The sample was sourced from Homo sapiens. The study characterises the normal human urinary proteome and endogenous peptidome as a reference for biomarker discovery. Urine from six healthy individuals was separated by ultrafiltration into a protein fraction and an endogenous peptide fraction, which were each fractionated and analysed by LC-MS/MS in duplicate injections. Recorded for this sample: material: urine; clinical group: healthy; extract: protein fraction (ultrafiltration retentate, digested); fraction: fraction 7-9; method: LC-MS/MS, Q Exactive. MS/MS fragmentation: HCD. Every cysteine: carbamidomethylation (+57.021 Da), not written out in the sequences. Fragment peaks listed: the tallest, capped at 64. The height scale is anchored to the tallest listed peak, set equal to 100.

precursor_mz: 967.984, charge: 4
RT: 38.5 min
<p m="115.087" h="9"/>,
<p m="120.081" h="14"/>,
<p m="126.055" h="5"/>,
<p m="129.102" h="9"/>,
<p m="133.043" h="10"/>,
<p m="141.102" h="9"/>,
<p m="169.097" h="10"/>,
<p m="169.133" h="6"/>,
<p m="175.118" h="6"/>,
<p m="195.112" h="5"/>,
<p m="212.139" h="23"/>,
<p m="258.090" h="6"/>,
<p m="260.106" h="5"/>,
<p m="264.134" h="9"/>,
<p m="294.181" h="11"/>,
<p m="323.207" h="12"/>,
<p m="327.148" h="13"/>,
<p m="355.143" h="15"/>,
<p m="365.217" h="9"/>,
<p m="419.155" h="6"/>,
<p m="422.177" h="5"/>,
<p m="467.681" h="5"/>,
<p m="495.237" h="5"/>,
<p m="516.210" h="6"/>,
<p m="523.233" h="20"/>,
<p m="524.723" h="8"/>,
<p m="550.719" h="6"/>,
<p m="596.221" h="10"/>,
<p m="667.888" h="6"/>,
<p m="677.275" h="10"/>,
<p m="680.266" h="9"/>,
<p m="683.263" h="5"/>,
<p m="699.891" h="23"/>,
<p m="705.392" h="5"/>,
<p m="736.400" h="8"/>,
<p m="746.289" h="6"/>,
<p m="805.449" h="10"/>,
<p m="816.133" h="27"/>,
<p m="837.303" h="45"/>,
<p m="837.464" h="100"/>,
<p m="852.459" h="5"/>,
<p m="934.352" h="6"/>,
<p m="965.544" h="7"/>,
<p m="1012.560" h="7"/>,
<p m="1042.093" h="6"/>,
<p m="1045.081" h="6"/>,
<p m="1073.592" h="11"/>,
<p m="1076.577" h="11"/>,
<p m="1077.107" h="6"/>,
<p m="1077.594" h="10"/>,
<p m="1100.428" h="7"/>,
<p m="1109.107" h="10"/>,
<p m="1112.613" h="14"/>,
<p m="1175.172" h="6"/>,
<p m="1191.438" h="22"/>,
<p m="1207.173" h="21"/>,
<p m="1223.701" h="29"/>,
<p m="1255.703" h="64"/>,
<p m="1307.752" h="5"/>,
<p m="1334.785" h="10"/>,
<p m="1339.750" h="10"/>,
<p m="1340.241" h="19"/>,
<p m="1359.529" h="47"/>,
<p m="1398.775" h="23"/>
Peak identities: 175.118 = y1 +R; 736.400 = y6; 1076.577 = y9 +PKD; 1398.775 = y12 +PPK; 699.891 = y12²⁺; 1045.081 = y18²⁺; 1073.592 = y19²⁺ +G; 1109.107 = y20²⁺ +A; 1207.173 = y22²⁺ +PV; 1255.703 = y23²⁺ +P; 837.464 = y23³⁺; 1339.750 = y25²⁺ +PA; 677.275 = b5; 837.303 = b6 +C; 419.155 = b6²⁺; 934.352 = b7 +P; 467.681 = b7²⁺; 516.210 = b8²⁺ +P; 1191.438 = b9 +C; 596.221 = b9²⁺; 1359.529 = b11 +PA; 680.266 = b11²⁺; 1334.785 = y12-CH4SO; 667.888 = y12-CH4SO²⁺; 1077.107 = y20-CH4SO²⁺; 1175.172 = y22-CH4SO²⁺; 1223.701 = y23-CH4SO²⁺; 141.102 = internal PA-CO; 169.097 = internal PA; 195.112 = internal PP; 258.090 = internal CP; 260.106 = internal CV; 294.181 = internal PPV; 323.207 = internal PPK; 355.143 = internal CPP; 365.217 = internal APPV; 523.233 = internal PPCPA; 120.081 = immonium F; 133.043 = immonium C(cam); 1340.241 = y25²⁺ M+1
Sequences that fit:
1. KCCVECPPCPAPPVAGPSVFLFPPKPKDTLM(+15.99)ISR (strong, 90%)
Formula: C172H274N44O47S5
Theoretical neutral mass: 3867.9007 Da
Intensity explained: 76%
Source protein: Immunoglobulin heavy constant gamma 2 (IGHG2, P01859)
Taxon: Homo sapiens